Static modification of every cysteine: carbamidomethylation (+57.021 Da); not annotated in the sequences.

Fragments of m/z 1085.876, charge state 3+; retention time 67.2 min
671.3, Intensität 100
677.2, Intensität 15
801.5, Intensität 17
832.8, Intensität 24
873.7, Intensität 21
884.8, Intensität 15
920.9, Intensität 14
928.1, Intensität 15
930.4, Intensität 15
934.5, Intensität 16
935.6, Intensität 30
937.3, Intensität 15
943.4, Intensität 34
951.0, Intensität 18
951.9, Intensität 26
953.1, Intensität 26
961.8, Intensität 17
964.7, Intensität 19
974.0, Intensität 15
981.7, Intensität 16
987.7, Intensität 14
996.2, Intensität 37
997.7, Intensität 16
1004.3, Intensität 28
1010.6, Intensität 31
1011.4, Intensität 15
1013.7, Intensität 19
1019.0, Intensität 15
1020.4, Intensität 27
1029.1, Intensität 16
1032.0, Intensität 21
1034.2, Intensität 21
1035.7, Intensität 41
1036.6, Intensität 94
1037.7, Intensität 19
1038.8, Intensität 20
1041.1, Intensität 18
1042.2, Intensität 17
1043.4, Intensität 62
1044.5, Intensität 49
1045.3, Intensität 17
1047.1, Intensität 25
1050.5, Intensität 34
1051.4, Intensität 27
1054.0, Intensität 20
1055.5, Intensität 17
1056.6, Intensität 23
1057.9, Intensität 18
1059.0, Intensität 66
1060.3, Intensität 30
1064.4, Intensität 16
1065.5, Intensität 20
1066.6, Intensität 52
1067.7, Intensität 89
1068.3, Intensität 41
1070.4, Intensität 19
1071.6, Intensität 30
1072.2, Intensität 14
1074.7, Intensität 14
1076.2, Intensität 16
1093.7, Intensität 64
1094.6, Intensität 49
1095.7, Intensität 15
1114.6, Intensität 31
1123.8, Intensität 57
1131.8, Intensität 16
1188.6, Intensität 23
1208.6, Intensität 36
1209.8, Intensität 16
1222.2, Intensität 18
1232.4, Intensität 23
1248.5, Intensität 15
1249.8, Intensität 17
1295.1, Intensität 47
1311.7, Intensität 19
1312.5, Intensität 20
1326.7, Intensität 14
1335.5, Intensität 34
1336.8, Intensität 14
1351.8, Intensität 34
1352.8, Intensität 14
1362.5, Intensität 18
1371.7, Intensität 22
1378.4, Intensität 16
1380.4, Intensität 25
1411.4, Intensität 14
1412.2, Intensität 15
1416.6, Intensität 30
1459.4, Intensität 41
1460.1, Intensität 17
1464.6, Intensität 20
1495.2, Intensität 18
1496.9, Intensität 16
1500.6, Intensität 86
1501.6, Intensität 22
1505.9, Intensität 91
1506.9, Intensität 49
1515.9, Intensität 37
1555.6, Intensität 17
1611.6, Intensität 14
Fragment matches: y7 at 677.2, y20^2+ or b29^3+ at 1004.3, y10 at 1010.6, y10 isotope at 1011.4, y30^3+ at 1043.4, b21^2+ at 1123.8, b23^2+ at 1208.6, y25^2+ at 1295.1, y13 at 1311.7, y13 isotope at 1312.5, y26^2+ at 1351.8, y28^2+ at 1459.4, b29^2+ at 1505.9, y29^2+ at 1515.9
Best candidate: KPLSQIFSEFAGGTRPVEGEDGLYTGTGDVK [0.90]
Mods: none
Molecular formula: C144H223N37O49
Explained intensity: 19%
Bond coverage: 10 of 30
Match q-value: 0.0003
Neutral mass: 3254.606 Da
Order not fixed by the main ion series: S4-Q5, F7-E18, G19-D21, G22-L23, T25-D29, V30-K31

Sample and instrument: Digest: trypsin. Fragmented by CID. Expect fragment mass errors of up to 0.5 m/z.